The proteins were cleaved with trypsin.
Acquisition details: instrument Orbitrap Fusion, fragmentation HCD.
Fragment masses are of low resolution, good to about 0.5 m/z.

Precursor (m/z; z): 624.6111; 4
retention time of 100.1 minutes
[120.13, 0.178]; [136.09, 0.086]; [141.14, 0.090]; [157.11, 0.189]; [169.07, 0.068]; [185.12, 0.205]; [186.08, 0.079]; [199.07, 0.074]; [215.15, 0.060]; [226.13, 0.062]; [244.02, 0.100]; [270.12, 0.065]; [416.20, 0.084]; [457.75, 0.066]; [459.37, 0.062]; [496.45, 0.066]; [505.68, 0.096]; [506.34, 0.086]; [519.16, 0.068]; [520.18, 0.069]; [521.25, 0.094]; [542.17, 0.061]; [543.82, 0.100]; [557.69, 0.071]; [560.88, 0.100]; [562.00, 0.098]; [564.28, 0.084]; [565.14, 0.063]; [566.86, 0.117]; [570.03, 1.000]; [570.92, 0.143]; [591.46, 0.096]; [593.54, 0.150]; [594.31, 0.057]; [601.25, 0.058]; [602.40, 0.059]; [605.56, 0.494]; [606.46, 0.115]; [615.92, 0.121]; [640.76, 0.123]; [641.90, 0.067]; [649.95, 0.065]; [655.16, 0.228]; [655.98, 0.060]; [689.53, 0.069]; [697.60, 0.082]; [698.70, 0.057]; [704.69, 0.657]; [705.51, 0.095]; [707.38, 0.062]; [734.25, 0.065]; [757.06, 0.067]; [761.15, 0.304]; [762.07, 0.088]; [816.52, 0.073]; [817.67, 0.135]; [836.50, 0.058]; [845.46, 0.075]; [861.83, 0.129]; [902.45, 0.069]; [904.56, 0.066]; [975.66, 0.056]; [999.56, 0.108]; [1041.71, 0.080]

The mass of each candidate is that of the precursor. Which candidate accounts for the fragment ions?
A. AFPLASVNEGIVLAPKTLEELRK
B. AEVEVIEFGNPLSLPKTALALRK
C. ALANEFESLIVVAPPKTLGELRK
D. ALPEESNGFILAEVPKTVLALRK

Answer C: ALANEFESLIVVAPPKTLGELRK.

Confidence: very strong
Fragment annotation: 120.13 [immonium F], 157.11 [a2], 185.12 [b2], 416.20 [y3], 521.25 [y9++], 570.03 [y10++], 602.40 [y5], 605.56 [y11++], 655.16 [y12++], 704.69 [y13++], 761.15 [y14++], 816.52 [y7], 817.67 [y15++], 845.46 [b8-NH3], 975.66 [b9], 999.56 [y18++], 1041.71 [y9]